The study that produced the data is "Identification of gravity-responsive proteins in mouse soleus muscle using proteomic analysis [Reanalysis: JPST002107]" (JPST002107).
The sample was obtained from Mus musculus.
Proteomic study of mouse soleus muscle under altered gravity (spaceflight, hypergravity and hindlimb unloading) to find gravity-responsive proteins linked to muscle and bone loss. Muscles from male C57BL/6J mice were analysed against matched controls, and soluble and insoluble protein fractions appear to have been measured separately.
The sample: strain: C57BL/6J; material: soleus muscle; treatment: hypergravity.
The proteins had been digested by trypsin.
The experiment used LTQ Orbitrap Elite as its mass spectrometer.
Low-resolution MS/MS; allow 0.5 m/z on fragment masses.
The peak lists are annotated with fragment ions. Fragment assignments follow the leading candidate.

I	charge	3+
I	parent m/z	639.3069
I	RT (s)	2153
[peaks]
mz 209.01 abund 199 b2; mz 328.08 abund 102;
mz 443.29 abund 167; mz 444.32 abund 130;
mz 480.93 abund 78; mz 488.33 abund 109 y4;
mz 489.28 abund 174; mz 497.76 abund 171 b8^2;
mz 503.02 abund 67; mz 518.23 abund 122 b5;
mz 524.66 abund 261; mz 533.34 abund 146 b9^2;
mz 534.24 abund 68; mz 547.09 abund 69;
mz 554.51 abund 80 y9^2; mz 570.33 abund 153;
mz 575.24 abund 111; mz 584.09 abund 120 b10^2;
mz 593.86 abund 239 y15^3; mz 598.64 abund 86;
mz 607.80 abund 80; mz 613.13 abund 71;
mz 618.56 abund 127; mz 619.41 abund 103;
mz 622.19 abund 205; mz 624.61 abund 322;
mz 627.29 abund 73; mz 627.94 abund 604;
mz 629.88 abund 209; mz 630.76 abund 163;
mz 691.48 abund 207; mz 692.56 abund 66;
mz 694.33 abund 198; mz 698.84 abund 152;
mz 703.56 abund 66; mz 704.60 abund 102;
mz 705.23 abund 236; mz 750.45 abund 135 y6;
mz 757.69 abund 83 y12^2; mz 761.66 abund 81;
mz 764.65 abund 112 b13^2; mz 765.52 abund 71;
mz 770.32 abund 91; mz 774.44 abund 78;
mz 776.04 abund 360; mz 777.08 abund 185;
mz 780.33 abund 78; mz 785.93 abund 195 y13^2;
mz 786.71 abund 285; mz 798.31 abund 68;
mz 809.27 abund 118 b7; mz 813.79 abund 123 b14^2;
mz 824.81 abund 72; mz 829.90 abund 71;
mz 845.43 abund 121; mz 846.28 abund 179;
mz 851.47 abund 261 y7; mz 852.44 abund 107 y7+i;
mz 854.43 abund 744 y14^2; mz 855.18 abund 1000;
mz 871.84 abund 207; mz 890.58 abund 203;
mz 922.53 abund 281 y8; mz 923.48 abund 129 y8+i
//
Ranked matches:
1) HAHGDQYK[+57.0215]ATDFVVDR (confidence 0.60)
2) HAHGD[+57.0215]QYKATDFVVDR (confidence 0.10)
The site of the modification is ambiguous.